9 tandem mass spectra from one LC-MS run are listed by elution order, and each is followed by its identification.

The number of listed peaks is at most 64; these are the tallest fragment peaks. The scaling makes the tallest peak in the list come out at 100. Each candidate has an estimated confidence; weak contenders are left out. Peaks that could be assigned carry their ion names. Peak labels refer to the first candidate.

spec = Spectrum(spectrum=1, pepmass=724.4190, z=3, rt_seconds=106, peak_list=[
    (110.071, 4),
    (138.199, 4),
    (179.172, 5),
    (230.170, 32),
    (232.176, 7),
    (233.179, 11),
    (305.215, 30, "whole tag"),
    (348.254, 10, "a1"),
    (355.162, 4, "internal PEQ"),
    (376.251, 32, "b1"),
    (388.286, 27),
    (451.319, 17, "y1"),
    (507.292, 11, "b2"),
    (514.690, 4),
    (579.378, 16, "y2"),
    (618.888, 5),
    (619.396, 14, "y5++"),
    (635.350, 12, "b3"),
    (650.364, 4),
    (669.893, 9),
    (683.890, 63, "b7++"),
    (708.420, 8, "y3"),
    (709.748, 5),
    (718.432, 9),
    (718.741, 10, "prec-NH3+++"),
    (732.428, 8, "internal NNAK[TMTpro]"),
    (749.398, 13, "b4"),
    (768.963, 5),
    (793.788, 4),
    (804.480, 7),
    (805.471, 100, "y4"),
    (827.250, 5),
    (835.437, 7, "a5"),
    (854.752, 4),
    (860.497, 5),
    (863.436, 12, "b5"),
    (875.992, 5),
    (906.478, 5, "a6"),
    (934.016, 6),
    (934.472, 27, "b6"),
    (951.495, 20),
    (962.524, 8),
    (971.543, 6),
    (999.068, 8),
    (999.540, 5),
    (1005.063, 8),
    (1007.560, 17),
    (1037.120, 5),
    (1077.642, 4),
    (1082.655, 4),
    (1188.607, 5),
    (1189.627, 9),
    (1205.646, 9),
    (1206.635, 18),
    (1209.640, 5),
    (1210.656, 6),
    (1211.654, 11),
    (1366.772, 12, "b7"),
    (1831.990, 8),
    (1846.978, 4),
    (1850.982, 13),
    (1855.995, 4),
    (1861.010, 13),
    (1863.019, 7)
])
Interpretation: [TMTpro]-AMQNNAK[TMTpro]PEQK[TMTpro] (99%)
Explained intensity: 53%; Bonds covered: 10 of 10; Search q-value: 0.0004; Protein's organism: Homo sapiens

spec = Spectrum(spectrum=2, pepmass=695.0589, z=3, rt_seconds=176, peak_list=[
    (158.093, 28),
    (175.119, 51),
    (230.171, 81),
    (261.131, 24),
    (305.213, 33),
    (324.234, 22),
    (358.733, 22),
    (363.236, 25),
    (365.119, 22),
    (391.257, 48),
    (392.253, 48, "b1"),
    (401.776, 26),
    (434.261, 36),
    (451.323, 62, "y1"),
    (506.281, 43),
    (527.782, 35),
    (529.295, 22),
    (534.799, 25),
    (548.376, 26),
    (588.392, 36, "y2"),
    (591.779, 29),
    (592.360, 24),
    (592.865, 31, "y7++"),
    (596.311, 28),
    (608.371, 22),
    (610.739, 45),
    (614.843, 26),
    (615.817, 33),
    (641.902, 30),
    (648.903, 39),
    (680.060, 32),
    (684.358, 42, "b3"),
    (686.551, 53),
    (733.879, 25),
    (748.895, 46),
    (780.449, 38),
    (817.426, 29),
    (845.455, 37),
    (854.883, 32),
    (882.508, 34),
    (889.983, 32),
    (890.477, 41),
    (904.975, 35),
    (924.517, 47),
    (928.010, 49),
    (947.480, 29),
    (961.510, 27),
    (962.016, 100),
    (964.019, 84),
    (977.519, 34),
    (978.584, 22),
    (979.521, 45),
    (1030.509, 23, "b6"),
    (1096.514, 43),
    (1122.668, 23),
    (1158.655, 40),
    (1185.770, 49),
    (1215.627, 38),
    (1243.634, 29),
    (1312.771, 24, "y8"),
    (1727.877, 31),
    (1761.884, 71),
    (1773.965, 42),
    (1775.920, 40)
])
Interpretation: [TMTpro]-SYESQMVIRPHK[TMTpro] (90%)
Explained intensity: 11%; Bonds covered: 7 of 11; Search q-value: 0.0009; Protein's organism: Homo sapiens

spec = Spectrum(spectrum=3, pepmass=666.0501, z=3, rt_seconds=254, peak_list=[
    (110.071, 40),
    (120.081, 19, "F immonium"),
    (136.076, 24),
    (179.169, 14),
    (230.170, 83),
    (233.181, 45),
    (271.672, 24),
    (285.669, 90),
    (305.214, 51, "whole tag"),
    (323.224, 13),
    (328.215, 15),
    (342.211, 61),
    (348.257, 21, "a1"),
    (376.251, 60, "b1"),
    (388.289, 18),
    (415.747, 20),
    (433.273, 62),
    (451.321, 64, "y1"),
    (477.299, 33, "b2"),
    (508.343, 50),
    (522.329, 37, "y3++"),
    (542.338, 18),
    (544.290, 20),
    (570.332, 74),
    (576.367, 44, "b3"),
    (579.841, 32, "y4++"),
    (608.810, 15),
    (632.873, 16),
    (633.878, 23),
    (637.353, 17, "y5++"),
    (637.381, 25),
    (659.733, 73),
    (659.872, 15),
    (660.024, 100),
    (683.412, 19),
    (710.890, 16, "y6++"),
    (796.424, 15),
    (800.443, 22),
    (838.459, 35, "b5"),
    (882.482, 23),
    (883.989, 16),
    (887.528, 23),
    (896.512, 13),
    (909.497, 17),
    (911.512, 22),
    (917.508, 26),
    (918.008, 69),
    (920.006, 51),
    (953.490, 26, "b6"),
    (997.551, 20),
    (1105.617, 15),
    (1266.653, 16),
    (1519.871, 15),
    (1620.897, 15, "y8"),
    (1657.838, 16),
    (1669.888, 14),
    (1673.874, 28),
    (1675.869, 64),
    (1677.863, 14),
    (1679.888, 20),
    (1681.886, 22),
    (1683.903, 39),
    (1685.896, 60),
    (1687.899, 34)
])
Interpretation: [TMTpro]-ATVFDDC[Carbamidomethyl]K[TMTpro]K[TMTpro] (99%)
Explained intensity: 22%; Bonds covered: 7 of 8; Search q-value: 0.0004; Protein's organism: Homo sapiens

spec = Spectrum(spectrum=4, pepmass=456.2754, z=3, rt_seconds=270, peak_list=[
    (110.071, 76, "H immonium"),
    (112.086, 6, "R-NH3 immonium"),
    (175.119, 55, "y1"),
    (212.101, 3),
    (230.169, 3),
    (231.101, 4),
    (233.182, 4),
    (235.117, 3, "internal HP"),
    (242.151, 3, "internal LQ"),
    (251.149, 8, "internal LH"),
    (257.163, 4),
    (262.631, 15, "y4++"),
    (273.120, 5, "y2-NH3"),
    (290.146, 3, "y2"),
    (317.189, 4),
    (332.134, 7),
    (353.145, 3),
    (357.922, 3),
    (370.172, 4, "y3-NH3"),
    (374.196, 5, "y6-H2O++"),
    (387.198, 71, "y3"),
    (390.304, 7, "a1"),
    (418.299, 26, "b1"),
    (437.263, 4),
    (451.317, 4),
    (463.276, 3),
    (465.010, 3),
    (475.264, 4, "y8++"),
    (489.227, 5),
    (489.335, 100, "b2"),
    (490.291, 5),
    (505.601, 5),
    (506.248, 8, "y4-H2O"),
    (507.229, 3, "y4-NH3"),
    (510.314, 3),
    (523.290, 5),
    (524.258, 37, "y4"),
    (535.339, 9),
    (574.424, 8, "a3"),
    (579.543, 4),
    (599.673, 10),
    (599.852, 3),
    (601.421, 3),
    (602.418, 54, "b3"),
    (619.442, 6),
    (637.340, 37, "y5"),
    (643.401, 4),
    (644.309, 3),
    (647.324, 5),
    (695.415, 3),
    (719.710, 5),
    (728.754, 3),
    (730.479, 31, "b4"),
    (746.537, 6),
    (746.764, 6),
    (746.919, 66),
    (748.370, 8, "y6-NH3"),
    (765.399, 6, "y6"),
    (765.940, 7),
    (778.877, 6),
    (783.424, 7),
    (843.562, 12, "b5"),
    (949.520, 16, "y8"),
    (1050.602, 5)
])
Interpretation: [TMTpro]-LALQLHPDR (99%)
Explained intensity: 72%; Bonds covered: 8 of 8; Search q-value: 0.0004; Protein's organism: Homo sapiens

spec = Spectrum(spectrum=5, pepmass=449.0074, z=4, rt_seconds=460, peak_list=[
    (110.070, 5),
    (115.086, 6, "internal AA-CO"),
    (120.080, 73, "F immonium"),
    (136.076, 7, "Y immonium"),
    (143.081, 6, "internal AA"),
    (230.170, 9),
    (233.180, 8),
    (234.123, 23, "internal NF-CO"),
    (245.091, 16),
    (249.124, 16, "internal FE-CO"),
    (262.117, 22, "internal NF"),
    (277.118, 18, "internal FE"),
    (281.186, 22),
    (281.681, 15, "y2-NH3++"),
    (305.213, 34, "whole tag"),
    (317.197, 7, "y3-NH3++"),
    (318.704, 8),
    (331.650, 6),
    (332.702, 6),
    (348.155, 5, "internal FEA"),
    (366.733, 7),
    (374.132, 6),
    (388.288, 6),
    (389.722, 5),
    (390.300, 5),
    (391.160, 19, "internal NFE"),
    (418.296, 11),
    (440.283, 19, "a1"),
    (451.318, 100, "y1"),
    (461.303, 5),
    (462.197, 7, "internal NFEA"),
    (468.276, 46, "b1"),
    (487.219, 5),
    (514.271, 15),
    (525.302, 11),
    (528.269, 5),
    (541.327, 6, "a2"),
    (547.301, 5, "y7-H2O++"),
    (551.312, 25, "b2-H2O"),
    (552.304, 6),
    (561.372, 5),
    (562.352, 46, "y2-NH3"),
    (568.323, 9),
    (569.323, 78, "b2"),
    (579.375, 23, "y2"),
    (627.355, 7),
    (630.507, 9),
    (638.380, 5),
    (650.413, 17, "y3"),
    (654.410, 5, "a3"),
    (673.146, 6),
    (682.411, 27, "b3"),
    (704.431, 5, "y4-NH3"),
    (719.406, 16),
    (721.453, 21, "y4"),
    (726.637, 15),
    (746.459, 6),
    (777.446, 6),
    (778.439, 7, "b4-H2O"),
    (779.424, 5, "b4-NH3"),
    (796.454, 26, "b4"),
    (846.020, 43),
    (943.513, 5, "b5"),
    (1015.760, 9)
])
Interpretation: [TMTpro]-YTLNFEAAQK[TMTpro] (99%)
Explained intensity: 71%; Bonds covered: 9 of 9; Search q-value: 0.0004; Protein's organism: Homo sapiens

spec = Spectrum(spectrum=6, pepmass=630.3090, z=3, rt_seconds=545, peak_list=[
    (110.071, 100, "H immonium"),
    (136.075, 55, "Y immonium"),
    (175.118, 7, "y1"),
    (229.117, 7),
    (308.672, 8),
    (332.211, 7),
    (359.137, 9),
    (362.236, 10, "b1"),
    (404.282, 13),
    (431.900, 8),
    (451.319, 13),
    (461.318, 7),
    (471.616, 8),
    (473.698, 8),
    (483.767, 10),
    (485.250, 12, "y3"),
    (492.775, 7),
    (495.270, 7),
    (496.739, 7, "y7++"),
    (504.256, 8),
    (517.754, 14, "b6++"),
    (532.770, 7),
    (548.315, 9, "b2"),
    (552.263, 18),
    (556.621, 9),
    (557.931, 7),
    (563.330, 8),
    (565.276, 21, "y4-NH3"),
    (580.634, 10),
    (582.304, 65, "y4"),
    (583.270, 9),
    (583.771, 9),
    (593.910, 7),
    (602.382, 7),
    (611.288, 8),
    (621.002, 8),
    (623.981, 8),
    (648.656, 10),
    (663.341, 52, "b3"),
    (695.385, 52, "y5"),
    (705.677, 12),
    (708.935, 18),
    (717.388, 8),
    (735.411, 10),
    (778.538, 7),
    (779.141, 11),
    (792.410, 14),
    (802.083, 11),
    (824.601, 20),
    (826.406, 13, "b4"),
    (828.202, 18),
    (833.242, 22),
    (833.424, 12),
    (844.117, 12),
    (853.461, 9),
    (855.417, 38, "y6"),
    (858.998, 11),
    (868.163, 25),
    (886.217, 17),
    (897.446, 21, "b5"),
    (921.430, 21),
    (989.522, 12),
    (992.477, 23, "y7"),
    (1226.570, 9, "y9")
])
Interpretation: [TMTpro]-GWDYAHC[Carbamidomethyl]LPYFR (99%)
Explained intensity: 50%; Bonds covered: 10 of 11; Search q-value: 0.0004; Protein's organism: Homo sapiens

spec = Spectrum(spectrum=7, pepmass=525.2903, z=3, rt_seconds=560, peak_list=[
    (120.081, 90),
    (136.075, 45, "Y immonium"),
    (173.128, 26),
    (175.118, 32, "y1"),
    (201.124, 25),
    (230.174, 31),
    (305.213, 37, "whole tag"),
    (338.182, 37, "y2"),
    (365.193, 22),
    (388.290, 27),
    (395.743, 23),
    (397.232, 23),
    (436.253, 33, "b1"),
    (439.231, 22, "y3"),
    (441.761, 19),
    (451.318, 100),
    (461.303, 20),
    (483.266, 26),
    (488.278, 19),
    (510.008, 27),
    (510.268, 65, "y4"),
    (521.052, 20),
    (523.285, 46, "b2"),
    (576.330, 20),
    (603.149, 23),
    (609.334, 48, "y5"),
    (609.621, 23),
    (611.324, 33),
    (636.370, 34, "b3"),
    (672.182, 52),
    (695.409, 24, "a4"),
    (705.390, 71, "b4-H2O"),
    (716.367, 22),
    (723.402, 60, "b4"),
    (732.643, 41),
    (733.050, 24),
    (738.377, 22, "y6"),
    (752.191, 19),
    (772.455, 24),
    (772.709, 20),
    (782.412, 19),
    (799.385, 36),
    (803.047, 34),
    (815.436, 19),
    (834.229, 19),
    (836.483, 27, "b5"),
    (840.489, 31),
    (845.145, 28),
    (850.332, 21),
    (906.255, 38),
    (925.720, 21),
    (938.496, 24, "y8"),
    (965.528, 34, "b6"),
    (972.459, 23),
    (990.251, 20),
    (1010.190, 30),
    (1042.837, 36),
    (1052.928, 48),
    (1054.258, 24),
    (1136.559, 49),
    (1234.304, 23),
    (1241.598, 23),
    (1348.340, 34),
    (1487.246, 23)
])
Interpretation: [TMTpro]-MSLSLEVATYR (99%)
Explained intensity: 32%; Bonds covered: 10 of 10; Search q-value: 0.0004; Protein's organism: Homo sapiens

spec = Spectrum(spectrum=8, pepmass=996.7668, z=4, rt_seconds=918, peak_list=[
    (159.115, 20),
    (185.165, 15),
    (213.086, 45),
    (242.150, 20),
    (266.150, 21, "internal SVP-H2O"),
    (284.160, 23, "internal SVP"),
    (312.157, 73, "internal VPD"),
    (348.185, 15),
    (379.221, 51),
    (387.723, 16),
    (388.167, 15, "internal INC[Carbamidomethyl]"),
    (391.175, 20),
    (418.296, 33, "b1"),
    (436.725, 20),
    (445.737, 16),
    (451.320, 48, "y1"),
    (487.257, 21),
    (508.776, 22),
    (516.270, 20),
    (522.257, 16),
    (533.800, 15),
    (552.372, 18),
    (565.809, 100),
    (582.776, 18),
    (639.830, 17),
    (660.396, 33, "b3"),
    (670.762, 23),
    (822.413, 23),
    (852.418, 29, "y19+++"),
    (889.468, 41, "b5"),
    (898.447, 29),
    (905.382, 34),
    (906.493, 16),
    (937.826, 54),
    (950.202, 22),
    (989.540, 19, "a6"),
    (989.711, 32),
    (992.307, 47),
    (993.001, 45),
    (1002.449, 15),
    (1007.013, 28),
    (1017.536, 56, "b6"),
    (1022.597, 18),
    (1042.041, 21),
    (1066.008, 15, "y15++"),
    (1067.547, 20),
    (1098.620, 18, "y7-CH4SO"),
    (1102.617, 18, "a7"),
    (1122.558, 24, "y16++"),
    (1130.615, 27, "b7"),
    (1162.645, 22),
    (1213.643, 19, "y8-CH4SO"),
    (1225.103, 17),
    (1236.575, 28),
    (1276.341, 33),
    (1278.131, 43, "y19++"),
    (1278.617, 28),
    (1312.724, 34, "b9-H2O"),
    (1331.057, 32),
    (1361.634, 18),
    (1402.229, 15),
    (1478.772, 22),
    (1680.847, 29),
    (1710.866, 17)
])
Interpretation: [TMTpro]-LNQNDQLLSVPDVINC[Carbamidomethyl]LTTTYDGLEQM[Oxidation]HK[TMTpro] (90%)
Explained intensity: 34%; Bonds covered: 9 of 28; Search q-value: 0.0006; Protein's organism: Homo sapiens

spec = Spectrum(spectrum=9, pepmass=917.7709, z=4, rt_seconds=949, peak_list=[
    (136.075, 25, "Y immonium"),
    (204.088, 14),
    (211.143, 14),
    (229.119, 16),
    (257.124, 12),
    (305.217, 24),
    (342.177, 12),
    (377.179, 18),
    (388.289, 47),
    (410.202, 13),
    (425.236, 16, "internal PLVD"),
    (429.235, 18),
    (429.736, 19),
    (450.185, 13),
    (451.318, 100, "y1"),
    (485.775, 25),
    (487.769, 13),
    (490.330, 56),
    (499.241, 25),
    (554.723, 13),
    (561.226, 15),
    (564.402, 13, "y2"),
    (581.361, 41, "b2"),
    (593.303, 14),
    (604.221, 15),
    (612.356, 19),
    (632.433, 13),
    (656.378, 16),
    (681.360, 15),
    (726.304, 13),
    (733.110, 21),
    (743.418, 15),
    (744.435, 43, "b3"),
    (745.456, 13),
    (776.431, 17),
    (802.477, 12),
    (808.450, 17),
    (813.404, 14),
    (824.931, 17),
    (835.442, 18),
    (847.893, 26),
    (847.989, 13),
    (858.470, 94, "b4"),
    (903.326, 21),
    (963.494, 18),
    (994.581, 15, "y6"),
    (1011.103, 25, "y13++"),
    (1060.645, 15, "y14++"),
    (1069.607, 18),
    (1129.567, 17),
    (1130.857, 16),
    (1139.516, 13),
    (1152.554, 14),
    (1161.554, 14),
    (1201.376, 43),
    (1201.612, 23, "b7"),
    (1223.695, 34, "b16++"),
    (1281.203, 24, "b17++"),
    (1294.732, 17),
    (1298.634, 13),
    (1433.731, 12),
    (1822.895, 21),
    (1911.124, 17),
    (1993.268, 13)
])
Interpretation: [TMTpro]-LYYNLDDIAYVGK[TMTpro]PLVDIETEALK[TMTpro] (90%)
Explained intensity: 34%; Bonds covered: 11 of 23; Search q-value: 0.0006; Protein's organism: Homo sapiens

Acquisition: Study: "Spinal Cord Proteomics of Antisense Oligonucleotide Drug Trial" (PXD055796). The sample was taken from Homo sapiens. Recorded for this sample: run type: fraction series; material: spinal cord tissue; extract: high-pH reversed-phase peptide fraction; fraction: 05. Digest: trypsin. Tandem mass spectra were obtained on Orbitrap Astral by means of HCD fragmentation.